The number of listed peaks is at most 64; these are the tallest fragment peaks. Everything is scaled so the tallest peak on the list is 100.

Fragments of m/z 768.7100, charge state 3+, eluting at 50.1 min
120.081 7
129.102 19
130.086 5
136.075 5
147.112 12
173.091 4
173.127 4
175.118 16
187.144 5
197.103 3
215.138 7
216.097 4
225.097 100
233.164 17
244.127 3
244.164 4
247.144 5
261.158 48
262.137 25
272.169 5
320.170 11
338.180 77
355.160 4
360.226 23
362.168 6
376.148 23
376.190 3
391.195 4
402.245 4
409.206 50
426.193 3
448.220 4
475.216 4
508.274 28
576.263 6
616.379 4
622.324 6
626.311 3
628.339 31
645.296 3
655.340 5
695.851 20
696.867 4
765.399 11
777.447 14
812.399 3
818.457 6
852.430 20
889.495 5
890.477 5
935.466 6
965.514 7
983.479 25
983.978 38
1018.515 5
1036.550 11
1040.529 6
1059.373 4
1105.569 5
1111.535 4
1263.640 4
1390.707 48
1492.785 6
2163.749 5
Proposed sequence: SHLPYDVTPEQALSHPEVQR at M+1 75%; SHLPYDVTPEQ[Deamidated]ALSHPEVQR 15%
The extra dalton could be deamidation or an isotope peak.
Protein's organism: Homo sapiens; Measured neutral mass: 2303.108 Da (M+1 peak)
Peak annotations, taking the likeliest candidate:
| m/z | ion |
|---|---|
| 225.10 | b2 |
| 338.18 | b3 |
| 1390.71 | y12 |
| 983.98 | y17(2+) 13C |
| 628.34 | y5 |
| 983.48 | y17(2+) |
| 376.15 | internal PYD |
| 695.85 | y12(2+) |
| 852.43 | y7 |
| 175.12 | y1 |
| 1036.55 | y9 |
| 765.40 | y6 |
| 320.17 | b3-H2O |
| 965.51 | y8 |
| 576.26 | internal PYDVT |
| 136.08 | immonium Y |
| 475.22 | internal PYDV |
| 402.25 | y3 |
| 355.16 | internal PEQ |
| 448.22 | b8-H2O(2+) |
| 626.31 | internal PEQALS |
| 812.40 | b7 |
| 197.10 | a2 |

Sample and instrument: Taxonomy: Homo sapiens. Recorded for this sample: run type: fraction series; strain: HEK293; material: cells; dose: 1 mg peptide; fraction: 03. Protein digestion was performed with trypsin. Fragmentation was done with HCD.